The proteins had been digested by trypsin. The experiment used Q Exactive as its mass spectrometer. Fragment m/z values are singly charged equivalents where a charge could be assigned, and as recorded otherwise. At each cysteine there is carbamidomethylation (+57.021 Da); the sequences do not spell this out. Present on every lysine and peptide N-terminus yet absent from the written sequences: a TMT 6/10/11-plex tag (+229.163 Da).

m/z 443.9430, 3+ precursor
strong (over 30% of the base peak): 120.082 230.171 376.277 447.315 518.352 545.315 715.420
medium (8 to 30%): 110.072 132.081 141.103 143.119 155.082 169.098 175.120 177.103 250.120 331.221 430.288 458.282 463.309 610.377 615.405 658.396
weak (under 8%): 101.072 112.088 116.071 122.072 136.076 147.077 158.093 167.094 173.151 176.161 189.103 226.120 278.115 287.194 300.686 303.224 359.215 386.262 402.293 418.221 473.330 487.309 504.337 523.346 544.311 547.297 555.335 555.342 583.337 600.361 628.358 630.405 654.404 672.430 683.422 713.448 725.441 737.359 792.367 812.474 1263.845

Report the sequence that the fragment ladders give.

The precursor at m/z 443.9430, charge 3+, has a neutral mass of 1328.807 Da.

From the C-terminus, the y series, with water plus one proton (19.018) as its origin:
y1 376.277: +357.259 = K(+229.16)
y2 447.315: +71.038 = A
y3 518.352: +71.037 = A
y4 615.405: +97.053 = P
y5 672.430: +57.025 = G
Delta mass, final y ion to intact peptide (MH+): 657.38 = residues left unassigned

Beginning at a proton (1.007), read the b ions from the N-terminus:
b1 331.221: +330.214 = T with the terminal +229.16
b2 430.288: +99.067 = V
b3 545.315: +115.027 = D
b4 658.396: +113.081 = L/I
b5 715.420: +57.024 = G
b6 812.474: +97.054 = P
From the last b ion to the whole peptide (MH+, less water): 499.33 = residues left unassigned

Result: TVDIGPAAK, 1328.807 Da (calculated). The mass differences alone cannot distinguish L from I.

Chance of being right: 0.99
Peak identities: {"141.10": "internal PA-CO", "155.08": "internal GP", "169.10": "internal PA", "226.12": "internal GPA", "230.17": "intact tag", "303.22": "a1", "331.22": "b1", "376.28": "y1", "402.29": "a2", "430.29": "b2", "447.32": "y2", "518.35": "y3", "545.32": "b3", "615.41": "y4", "630.41": "a4", "658.40": "b4", "672.43": "y5", "715.42": "b5", "812.47": "b6"}